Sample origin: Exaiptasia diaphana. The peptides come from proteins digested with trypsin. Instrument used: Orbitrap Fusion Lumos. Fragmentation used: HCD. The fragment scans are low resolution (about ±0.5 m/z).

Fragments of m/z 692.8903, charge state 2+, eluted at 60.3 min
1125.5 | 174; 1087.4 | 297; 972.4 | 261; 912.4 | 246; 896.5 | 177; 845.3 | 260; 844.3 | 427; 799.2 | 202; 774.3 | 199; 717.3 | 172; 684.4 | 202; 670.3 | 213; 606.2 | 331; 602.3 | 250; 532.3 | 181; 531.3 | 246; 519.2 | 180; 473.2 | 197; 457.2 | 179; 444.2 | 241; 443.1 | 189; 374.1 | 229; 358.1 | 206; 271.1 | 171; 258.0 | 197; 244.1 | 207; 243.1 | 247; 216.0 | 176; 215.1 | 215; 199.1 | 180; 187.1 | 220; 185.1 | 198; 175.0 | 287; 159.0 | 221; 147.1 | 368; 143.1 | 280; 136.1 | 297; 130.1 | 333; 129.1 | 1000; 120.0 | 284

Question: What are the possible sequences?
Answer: [-17.0265]-QSTLKEEIVNLK (confident, 99%)

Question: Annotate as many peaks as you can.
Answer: 129.1 y1-H2O; 147.1 y1; 199.1 b2; 243.1 y2-NH3; 358.1 y6^2; 374.1 y3; 473.2 y4; 670.3 b6; 799.2 b7; 844.3 y7; 845.3 y7 isotope; 912.4 b8; 972.4 y8; 1125.5 b10

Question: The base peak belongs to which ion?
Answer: You are looking at y1-H2O at m/z 129.1, which corresponds to the last residue (K), charge 1+ after loss of water.